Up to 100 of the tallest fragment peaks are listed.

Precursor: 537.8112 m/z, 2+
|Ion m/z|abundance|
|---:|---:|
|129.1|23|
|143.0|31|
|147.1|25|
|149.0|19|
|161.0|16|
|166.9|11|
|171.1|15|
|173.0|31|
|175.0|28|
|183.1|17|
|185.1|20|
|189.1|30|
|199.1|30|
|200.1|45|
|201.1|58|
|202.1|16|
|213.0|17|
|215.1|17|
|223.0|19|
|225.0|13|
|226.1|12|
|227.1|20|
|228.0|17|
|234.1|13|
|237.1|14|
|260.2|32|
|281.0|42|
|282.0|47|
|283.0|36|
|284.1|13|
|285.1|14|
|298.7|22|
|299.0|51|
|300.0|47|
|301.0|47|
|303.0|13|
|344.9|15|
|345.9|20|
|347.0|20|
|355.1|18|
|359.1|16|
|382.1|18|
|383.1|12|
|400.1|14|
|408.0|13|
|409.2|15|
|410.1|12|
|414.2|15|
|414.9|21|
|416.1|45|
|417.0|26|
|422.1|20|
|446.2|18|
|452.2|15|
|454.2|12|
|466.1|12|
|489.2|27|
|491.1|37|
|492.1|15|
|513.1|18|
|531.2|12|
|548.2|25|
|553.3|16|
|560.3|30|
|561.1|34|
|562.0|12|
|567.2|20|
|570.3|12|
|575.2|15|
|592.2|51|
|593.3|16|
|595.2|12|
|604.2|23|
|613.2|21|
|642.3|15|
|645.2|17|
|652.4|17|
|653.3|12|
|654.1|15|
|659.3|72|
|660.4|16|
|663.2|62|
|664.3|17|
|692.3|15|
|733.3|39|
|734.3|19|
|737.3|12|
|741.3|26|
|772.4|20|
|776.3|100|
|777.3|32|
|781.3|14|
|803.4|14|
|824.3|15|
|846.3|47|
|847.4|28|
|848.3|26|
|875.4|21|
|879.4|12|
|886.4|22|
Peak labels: 147.1 [y1 +K], 260.2 [y2 +I], 560.3 [y5 +NSV], 659.3 [y6 +V], 189.1 [b2 +ST], 416.1 [b4 +NI], 129.1 [y1-H2O], 171.1 [b2-H2O], 285.1 [b3-H2O], 161.0 [a2], 660.4 [y6 isotope]
Leading candidate: STNIVNSVIK - 0.90
Molecular formula: C46H83N13O16; Calculated mass: 1073.6081 Da; Error: -0.2 ppm; From protein: Uncharacterized protein (Tery_1707, Q114V2); Location: 727-736; Observed mass: 1073.608 Da; Stretches of unproven order: S1-T2, N3-I4, N6-V8

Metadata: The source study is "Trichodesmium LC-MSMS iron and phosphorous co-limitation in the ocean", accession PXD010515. Organism of origin: Trichodesmium erythraeum IMS101. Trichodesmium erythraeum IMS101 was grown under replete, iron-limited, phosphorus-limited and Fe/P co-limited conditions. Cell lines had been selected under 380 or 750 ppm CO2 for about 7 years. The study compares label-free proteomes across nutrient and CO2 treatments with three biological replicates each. Experimental condition: strain: IMS101. The digestion used trypsin. These spectra were measured on Orbitrap Fusion. Expect fragment mass errors of up to 0.5 m/z.